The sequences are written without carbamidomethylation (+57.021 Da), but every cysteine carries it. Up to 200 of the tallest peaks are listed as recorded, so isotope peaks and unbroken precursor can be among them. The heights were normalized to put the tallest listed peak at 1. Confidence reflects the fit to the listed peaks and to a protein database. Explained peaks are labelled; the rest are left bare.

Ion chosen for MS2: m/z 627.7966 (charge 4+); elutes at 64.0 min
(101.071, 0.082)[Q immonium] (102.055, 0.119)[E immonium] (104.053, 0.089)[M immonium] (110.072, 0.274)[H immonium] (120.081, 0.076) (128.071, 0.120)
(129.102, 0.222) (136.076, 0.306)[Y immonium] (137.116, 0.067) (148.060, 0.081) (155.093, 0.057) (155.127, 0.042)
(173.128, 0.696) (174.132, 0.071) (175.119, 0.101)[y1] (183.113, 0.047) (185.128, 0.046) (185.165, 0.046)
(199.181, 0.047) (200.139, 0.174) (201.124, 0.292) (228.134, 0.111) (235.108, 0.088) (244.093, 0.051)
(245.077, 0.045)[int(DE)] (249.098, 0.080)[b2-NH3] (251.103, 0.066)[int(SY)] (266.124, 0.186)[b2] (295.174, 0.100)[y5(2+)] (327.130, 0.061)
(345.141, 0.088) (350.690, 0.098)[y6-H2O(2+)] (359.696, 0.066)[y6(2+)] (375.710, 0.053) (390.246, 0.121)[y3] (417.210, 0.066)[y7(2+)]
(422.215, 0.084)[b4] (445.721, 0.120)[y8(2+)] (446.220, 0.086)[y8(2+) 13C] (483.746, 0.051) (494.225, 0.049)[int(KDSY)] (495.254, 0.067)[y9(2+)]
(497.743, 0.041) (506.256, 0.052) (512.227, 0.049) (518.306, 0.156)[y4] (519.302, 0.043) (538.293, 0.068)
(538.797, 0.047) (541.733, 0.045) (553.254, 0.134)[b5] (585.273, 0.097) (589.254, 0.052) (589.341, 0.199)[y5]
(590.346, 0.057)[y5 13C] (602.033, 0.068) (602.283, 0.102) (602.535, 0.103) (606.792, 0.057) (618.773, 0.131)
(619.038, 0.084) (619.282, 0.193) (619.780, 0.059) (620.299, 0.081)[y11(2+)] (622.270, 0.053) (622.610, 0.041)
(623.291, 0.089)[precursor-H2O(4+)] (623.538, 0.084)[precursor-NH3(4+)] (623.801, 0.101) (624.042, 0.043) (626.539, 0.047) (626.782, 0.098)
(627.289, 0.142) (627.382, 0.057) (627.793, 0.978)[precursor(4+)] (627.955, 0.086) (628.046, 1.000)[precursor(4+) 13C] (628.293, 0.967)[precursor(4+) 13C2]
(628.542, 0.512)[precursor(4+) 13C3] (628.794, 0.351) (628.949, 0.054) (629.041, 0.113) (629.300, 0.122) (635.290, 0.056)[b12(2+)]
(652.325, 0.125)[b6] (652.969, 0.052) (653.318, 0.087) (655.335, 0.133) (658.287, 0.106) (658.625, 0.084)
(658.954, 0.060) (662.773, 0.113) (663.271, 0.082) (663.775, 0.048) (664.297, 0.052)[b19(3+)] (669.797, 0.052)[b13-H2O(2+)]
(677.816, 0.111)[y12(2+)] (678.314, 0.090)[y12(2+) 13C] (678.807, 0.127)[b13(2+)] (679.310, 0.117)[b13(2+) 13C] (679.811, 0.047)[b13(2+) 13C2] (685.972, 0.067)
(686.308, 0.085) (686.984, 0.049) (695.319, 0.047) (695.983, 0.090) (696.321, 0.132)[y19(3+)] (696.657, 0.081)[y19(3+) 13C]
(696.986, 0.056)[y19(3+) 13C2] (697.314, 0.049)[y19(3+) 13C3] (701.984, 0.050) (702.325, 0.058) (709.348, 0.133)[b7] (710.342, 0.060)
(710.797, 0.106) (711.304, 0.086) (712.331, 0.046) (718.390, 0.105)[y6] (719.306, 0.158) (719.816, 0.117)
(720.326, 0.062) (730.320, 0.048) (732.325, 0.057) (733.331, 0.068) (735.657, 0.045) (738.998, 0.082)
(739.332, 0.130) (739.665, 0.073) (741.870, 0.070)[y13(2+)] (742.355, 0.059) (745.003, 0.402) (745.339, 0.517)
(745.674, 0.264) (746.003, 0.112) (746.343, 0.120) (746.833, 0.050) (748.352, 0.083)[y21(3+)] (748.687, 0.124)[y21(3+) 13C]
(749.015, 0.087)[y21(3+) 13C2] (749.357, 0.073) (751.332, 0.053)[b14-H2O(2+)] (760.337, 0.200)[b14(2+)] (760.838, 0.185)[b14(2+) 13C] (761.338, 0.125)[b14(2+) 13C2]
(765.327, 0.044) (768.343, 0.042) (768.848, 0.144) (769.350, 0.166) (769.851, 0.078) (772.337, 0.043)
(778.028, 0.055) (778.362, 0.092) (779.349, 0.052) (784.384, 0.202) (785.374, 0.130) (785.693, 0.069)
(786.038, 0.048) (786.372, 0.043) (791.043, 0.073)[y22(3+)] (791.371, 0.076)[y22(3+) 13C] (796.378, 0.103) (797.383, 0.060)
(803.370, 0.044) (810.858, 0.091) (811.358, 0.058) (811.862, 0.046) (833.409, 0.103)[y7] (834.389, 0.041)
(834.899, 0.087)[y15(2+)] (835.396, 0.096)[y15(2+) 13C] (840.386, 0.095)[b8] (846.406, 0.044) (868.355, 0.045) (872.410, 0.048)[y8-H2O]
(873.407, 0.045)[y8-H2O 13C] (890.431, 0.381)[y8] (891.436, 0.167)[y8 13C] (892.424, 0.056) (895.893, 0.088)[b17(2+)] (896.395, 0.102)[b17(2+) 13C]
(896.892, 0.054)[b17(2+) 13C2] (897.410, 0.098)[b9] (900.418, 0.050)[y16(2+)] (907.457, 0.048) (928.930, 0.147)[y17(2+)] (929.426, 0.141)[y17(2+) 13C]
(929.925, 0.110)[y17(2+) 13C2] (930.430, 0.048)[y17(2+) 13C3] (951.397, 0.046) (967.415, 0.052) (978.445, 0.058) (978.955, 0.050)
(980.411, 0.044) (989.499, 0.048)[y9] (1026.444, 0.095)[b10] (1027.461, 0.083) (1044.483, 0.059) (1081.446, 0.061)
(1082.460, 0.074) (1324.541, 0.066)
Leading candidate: HQGVMVGMGQ(deam)KDSYVGDEAQSKR - 99%
Modifications: deamidation on Q10
Formula: C103H166N32O37S2
Calculated monoisotopic mass: 2507.1533 Da
Precursor mass error: +1.6 ppm
Precursor neutral mass: 2507.157 Da

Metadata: The sample originates from Homo sapiens. Recorded for this sample: material: prostate tissue, FFPE radical prostatectomy; extract: whole cell protein extract, FASP digest; method: super-SILAC spike-in, SAX fractionation, Q Exactive. Proteins were subjected to digestion with trypsin. MS/MS fragmentation: HCD.